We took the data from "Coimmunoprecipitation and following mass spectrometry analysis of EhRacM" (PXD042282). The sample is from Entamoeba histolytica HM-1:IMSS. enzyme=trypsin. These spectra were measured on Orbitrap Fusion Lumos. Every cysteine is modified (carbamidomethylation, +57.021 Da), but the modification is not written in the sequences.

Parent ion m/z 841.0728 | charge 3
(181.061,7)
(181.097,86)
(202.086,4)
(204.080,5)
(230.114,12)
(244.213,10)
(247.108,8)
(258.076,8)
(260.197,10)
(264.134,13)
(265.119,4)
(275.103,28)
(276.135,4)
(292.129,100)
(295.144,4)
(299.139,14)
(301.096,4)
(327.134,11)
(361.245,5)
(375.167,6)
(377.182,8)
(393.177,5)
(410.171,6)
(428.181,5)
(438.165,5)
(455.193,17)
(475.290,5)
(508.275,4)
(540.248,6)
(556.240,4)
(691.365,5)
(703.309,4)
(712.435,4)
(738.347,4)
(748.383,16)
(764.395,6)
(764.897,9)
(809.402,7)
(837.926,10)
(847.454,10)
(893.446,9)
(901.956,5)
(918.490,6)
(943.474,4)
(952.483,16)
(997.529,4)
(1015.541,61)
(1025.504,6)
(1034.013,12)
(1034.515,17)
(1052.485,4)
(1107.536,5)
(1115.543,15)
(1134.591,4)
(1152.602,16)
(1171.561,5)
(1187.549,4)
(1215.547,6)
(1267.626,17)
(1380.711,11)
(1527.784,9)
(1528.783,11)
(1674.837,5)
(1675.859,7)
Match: YQYYTQFFIDHPAVGSENTIK [0.99]
PTMs: none; Precursor error: +0.2 ppm; Matched intensity: 77%; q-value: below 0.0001; Source protein: Aminopeptidase (EHI_008380, C4M0L4); Position in protein: 782-802; Observed mass: 2520.197 Da; Stretches of unproven order: Y1-Q2, S16-E17, I20-K21
Explained peaks: 230.114 int(TQ); 247.108 int(YT-H2O); 260.197 y2; 264.134 a2; 265.119 int(YT); 275.103 b2-NH3; 276.135 int(QF); 292.129 b2; 295.144 int(FF); 299.139 int(YY-CO); 327.134 int(YY); 361.245 y3; 375.167 int(YTQ-H2O); 377.182 int(TQF); 393.177 int(YTQ); 410.171 int(YYT-H2O); 428.181 int(YYT); 438.165 b3-NH3; 455.193 b3; 475.290 y4; 508.275 y10^2; 540.248 int(YTQF); 556.240 int(QYYT); 691.365 y6; 748.383 y7; 764.395 y14^2; 764.897 y14^2 13C; 837.926 y15^2; 847.454 y8; 893.446 y16-NH3^2; 901.956 y16^2; 918.490 y9; 943.474 y17-H2O^2; 952.483 y17^2; 997.529 y10-H2O; 1015.541 y10; 1025.504 y18-NH3^2; 1034.013 y18^2; 1034.515 y18^2 13C; 1115.543 y19^2; 1134.591 y11-H2O; 1152.602 y11; 1267.626 y12; 1380.711 y13; 1527.784 y14; 1528.783 y14 13C; 1674.837 y15